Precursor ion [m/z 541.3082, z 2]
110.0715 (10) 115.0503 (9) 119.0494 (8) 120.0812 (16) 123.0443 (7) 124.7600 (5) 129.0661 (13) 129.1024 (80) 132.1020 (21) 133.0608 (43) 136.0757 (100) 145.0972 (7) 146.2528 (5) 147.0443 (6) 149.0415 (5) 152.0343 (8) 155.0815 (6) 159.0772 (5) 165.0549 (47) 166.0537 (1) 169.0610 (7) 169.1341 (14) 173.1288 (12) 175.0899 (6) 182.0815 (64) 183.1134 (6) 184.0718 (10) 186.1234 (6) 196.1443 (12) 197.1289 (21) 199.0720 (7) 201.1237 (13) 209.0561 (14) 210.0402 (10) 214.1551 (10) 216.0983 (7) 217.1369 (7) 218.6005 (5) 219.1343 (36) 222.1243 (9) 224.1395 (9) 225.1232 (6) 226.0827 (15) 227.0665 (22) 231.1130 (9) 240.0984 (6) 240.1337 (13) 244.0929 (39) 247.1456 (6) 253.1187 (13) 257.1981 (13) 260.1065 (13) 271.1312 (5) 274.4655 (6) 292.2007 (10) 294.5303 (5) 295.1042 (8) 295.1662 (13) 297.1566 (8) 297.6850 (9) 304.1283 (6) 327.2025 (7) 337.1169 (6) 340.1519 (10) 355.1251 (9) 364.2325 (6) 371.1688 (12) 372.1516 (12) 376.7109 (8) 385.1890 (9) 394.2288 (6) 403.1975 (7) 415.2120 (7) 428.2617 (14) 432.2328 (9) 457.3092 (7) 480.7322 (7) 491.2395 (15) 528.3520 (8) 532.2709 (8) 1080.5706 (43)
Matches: {"KKVTAMQLY": "98%"}
Elemental formula: C49H84N12O13S; Backbone bonds with an ion: 5 of 8; Taxon: Homo sapiens; Residues whose order the peaks leave open: V3-T4, M6-Q7
Peak annotations: 182.0815 is y1, 295.1662 is y2, 257.1981 is b2, 457.3092 is b4, 528.3520 is b5, 394.2288 is b7++, 136.0757 is Imm-Y

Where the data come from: Sampled organism(s): Homo sapiens. Sample details: material: primary tumor tissue (colon); clinical group: colorectal adenocarcinoma; extract: HLA class I peptides (W6/32 immunoprecipitation). Enzyme field: none; sample not digested. Instrument | Orbitrap Ascend.